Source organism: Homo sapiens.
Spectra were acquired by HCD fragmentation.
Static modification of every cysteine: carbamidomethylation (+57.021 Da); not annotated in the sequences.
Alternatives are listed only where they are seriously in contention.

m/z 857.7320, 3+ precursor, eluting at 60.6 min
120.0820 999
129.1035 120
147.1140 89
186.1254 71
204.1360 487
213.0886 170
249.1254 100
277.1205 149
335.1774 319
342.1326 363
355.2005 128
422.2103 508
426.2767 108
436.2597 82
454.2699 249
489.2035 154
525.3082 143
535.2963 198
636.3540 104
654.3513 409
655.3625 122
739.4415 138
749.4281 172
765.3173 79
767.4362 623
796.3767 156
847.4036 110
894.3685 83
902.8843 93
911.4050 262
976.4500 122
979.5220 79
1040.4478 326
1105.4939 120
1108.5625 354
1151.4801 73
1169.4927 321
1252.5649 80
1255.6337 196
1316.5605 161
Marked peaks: 147.1140 = y1 +K; 204.1360 = y2 +G; 335.1774 = y3 +M; 422.2103 = y4 +S; 535.2963 = y5 +L; 796.3767 = y7 +NM(ox); 911.4050 = y8 +D; 1040.4478 = y9 +E; 1169.4927 = y10 +E; 1316.5605 = y11 +F; 902.8843 = y15^2; 355.2005 = b4; 454.2699 = b5 +V; 525.3082 = b6 +A; 654.3513 = b7 +E; 767.4362 = b8 +L; 979.5220 = b10 +PD; 1108.5625 = b11 +E; 1255.6337 = b12 +F; 129.1035 = y1-H2O; 186.1254 = y2-H2O; 847.4036 = y8-CH4SO; 976.4500 = y9-CH4SO; 1105.4939 = y10-CH4SO; 1151.4801 = y10-H2O; 1252.5649 = y11-CH4SO; 436.2597 = b5-H2O; 749.4281 = b8-H2O; 426.2767 = a5; 739.4415 = a8; 213.0886 = internal-PD; 249.1254 = internal-EF-CO; 277.1205 = internal-EF; 342.1326 = internal-PDE; 489.2035 = internal-PDEF; 765.3173 = internal-PDEFFE; 120.0820 = imm. F
What it could be: {"PSLGVAELPDEFFEEDNM(ox)LSMGK": "near certain"}
Modifications: oxidation on M18
Chemical formula: C112H171N25O40S2
Precursor error: +7.2 ppm
Cleavages seen: 17 of 22
Taxon: Homo sapiens
Residues the ladder does not order: P1-G4, P9-D10, N17-M18